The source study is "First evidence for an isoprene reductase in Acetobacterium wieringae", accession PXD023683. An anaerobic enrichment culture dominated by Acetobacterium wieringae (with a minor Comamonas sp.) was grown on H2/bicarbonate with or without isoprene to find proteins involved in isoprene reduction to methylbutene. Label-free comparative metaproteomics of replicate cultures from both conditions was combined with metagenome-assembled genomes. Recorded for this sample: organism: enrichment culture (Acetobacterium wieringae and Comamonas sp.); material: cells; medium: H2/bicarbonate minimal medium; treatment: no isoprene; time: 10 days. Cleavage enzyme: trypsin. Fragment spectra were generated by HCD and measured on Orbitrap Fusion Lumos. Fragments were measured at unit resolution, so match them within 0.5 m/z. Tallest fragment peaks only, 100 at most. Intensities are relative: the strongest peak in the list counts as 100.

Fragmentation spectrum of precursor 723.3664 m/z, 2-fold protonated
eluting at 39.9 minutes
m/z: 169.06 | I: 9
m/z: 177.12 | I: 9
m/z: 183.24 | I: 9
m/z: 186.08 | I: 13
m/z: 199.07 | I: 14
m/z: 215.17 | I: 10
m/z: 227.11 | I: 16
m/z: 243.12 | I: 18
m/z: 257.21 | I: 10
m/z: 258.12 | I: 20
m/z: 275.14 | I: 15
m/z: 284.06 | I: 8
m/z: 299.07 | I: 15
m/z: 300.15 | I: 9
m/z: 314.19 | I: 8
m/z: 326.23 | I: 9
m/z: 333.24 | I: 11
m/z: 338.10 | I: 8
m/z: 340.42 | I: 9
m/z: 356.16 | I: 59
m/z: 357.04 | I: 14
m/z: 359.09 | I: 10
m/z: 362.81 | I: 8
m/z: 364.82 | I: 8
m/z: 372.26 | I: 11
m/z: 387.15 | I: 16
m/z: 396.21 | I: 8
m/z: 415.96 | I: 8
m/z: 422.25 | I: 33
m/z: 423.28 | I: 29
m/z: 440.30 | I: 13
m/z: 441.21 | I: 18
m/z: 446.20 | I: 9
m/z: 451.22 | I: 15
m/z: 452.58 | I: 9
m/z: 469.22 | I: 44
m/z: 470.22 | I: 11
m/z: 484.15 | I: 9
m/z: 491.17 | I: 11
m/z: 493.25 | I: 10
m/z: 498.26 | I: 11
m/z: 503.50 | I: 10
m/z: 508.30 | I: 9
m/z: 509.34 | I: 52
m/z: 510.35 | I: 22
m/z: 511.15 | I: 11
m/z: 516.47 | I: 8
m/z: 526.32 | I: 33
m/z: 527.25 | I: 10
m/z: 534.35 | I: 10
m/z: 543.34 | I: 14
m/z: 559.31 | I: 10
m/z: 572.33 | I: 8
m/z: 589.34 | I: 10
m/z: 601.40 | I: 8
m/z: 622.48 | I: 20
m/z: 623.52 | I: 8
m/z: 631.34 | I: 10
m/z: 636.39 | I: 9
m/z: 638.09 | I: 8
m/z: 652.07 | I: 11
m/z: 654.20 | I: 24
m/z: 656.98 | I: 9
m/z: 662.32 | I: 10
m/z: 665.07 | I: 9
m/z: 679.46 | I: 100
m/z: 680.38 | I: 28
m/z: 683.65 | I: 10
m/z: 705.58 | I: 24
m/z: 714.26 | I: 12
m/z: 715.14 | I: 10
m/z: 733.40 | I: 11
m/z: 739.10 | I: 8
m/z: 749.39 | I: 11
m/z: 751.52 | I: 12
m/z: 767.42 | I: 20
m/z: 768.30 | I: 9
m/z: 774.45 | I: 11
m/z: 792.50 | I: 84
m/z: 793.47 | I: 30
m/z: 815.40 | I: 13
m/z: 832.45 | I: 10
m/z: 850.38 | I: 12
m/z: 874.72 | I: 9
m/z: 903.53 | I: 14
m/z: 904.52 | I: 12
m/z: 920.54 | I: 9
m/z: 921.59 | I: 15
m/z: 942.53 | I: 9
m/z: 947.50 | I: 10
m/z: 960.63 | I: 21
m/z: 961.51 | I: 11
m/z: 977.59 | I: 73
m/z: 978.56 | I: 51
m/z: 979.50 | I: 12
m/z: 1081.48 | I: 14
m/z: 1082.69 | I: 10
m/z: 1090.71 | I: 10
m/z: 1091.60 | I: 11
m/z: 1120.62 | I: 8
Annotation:
275.14 → y2
422.25 → y3
509.34 → y4
622.48 → y5
679.46 → y6
340.42 → y6 2+
792.50 → y7
920.54 → y8
977.59 → y9
1090.71 → y10
227.11 → b2
356.16 → b3
469.22 → b4
526.32 → b5
767.42 → b7
257.21 → y2-H2O
774.45 → y7-H2O
903.53 → y8-NH3
338.10 → b3-H2O
451.22 → b4-H2O
508.30 → b5-H2O
749.39 → b7-H2O
199.07 → a2
441.21 → a4
498.26 → a5
357.04 → b3 iso1
470.22 → b4 iso1
510.35 → y4 iso1
527.25 → b5 iso1
623.52 → y5 iso1
680.38 → y6 iso1
768.30 → b7 iso1
793.47 → y7 iso1
978.56 → y9 iso1
Proposed peptide: (pyro)-QDELGQLGLSFQK
Reliability: almost certain
Modifications: cyclisation to pyroglutamate on the N-terminus
Elemental formula: C64H100N16O22
Calculated mass: 1444.7198 Da
Precursor error: -1.1 ppm
Bonds covered: 10 of 12
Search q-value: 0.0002